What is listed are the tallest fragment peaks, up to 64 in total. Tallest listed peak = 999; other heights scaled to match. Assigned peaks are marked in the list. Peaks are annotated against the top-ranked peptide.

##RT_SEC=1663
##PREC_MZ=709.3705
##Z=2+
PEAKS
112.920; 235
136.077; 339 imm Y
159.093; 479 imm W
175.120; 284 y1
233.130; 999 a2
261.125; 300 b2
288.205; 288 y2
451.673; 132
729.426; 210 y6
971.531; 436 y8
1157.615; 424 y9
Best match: PYWNQALQELR
Probability correct: 99%
Could also be: none
Modifications: none
Elemental formula: C65H96N18O18
Theoretical neutral mass: 1416.7150 Da
Precursor error: +8.1 ppm
Explained intensity: 91%
Protein: Fibroblast growth factor-binding protein 2 (FGFBP2, Q9BYJ0)
Protein positions: 90-100
Residues the ladder does not order: P1-Y2, N4-Q5, A6-E9

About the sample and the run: Source species: Homo sapiens. The sample: material: articular cartilage; extract: middle zone. For digestion, trypsin was used. The mass spectrometer was Q Exactive.